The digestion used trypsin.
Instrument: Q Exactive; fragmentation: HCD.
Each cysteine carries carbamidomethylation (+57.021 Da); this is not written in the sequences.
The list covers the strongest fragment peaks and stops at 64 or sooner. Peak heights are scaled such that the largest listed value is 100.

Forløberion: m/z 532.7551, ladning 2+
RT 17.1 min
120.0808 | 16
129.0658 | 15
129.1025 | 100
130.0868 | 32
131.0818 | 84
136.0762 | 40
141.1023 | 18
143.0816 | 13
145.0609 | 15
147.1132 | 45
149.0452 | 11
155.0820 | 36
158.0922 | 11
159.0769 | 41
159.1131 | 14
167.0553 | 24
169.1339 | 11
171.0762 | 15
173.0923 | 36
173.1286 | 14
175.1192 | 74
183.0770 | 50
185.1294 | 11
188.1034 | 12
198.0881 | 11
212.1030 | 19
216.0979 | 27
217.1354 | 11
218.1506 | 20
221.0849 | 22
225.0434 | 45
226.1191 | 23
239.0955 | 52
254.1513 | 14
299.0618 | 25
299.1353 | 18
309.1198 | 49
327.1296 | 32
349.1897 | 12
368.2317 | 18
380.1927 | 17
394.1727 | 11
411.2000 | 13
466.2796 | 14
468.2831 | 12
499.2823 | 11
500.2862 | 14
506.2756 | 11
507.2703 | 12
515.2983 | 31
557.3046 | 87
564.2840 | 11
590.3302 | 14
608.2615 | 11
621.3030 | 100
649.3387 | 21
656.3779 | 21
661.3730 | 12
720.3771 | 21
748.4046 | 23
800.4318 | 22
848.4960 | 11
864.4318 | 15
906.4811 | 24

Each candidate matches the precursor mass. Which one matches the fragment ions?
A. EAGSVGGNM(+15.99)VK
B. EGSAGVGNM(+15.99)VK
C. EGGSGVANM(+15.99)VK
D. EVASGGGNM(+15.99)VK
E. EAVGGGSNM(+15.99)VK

EAGSVGGNM(+15.99)VK, choice A.

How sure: confident
Peak labels: y1-H2O (129.10), y1-NH3 (130.09), y1 (147.11), a2 (173.09), b2-H2O (183.08), internal AGS-H2O (198.09), internal AGS (216.10), b4-H2O (327.13), y5-CH4SO (500.29), y4 (507.27), y6-CH4SO (557.30), y5 (564.28), y6 (621.30), y7-CH4SO (656.38), y7 (720.38), y9-CH4SO (800.43), y9 (864.43)